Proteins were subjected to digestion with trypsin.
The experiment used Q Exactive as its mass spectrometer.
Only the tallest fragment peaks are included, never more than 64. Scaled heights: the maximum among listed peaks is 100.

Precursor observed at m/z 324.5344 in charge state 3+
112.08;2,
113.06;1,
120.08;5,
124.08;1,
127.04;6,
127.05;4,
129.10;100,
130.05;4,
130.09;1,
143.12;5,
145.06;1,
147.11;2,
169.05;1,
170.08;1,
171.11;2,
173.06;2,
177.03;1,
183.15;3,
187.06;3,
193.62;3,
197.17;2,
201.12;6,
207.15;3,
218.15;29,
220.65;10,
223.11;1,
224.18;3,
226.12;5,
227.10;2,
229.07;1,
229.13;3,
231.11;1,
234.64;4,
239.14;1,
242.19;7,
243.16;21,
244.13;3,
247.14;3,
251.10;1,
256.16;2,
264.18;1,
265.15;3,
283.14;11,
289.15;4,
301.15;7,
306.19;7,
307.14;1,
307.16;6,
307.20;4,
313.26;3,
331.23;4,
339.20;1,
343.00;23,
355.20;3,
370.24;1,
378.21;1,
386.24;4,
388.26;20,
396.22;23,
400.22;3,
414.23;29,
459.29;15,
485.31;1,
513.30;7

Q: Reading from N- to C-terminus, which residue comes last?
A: Lysine, K.

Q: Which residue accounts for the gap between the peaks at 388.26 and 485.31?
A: The observed gap, 97.05, agrees with the residue mass of proline (P), 97.05.

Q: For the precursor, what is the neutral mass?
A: 970.581 Da [(m/z − 1.00728) × 3].

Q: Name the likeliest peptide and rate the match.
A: KLSASPGIAK (0.99)

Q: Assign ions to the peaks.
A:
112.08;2 [?],
113.06;1 [?],
120.08;5 [?],
124.08;1 [?],
127.04;6 [?],
127.05;4 [?],
129.10;100 [y1-H2O],
130.05;4 [?],
130.09;1 [y1-NH3],
143.12;5 [?],
145.06;1 [?],
147.11;2 [y1],
169.05;1 [?],
170.08;1 [?],
171.11;2 [?],
173.06;2 [?],
177.03;1 [?],
183.15;3 [?],
187.06;3 [?],
193.62;3 [?],
197.17;2 [?],
201.12;6 [y2-NH3],
207.15;3 [?],
218.15;29 [y2],
220.65;10 [?],
223.11;1 [?],
224.18;3 [b2-H2O],
226.12;5 [?],
227.10;2 [?],
229.07;1 [?],
229.13;3 [?],
231.11;1 [?],
234.64;4 [y5-NH3 2+],
239.14;1 [?],
242.19;7 [b2],
243.16;21 [y5 2+],
244.13;3 [?],
247.14;3 [?],
251.10;1 [?],
256.16;2 [?],
264.18;1 [?],
265.15;3 [?],
283.14;11 [?],
289.15;4 [?],
301.15;7 [?],
306.19;7 [?],
307.14;1 [?],
307.16;6 [?],
307.20;4 [?],
313.26;3 [?],
331.23;4 [y3],
339.20;1 [internal PGIA],
343.00;23 [?],
355.20;3 [internal SPGI],
370.24;1 [y4-H2O],
378.21;1 [?],
386.24;4 [?],
388.26;20 [y4],
396.22;23 [?],
400.22;3 [?],
414.23;29 [?],
459.29;15 [?],
485.31;1 [y5],
513.30;7 [?]

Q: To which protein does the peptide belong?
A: Pc16g13930 protein (Pc16g13930, B6HAT3, Penicillium rubens), residues 3662 to 3671.

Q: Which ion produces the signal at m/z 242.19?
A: The peak at m/z 242.19 belongs to b2, i.e. the first 2 residues (KL), charge 1+.

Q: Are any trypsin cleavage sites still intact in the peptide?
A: 1: after K1.

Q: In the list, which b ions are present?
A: b2.